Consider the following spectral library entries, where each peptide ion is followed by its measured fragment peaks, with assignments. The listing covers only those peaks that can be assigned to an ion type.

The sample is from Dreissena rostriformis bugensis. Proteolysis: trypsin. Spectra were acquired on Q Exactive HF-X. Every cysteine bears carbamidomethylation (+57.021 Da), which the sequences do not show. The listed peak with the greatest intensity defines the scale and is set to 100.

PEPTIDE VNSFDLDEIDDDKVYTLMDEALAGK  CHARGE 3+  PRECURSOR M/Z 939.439
-----
120.081|97 <imm(F)>
129.102|83 <y1-H2O>
136.075|44 <imm(Y)>
147.112|28 <y1>
186.124|28 <a2>
197.092|34 <b2-NH3>
204.134|38 <y2>
214.119|100 <b2>
275.171|62 <y3>
283.140|35 <b3-H2O>
301.151|35 <b3>
350.134|36 <SFD internal>
358.160|33 <LDE internal>
388.255|29 <y4>
473.189|31 <DLDE internal>
588.337|32 <y6>
703.352|34 <y7>
834.403|41 <y8>
947.479|29 <y9>
1048.529|43 <y10>
1185.040|31 <y21++>
1211.590|61 <y11>
-----
How sure: secure